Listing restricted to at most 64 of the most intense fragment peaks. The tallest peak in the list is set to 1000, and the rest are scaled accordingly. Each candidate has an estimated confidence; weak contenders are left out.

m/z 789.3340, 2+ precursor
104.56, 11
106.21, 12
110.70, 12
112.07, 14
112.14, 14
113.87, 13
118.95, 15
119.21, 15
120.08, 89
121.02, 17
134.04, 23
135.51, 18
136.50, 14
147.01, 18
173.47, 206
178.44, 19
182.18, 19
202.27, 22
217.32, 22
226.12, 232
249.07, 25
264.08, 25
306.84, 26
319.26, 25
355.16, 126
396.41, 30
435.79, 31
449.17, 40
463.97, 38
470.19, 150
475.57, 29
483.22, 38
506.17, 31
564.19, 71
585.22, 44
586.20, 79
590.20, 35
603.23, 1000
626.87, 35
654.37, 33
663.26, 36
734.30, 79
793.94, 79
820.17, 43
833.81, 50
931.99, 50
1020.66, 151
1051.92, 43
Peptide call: DGFEDVAIGAPQEDD
Assignment confidence: 0.99
Chemical formula: C66H96N16O29
Calculated mass: 1576.6529 Da
Protein: Integrin alpha-4 (ITGA4, P13612)
Species: Homo sapiens
Measured neutral mass: 1576.653 Da
Stretches of unproven order: D1-E4, I8-A10, Q12-E13
Peak identities:
ion	m/z
y5	603.23
int PQ	226.12
int PQED	470.19
int PQE	355.16
Imm-F	120.08
b7	734.30
y5-17	586.20
b5	564.19
y5-18	585.22
b4	449.17
b6	663.26
y4	506.17
y2	249.07
y1	134.04

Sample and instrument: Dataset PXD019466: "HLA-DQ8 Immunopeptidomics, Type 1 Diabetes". The sample comes from Homo sapiens. Peptides presented by HLA-DQ8 were immunopurified from one EBV-transformed B lymphoblastoid cell line to identify linear, spliced and modified peptides. The design is a single sample split into HPLC fractions, with no comparison between conditions. These peptides were analyzed without prior protease digestion. Run on Orbitrap Fusion.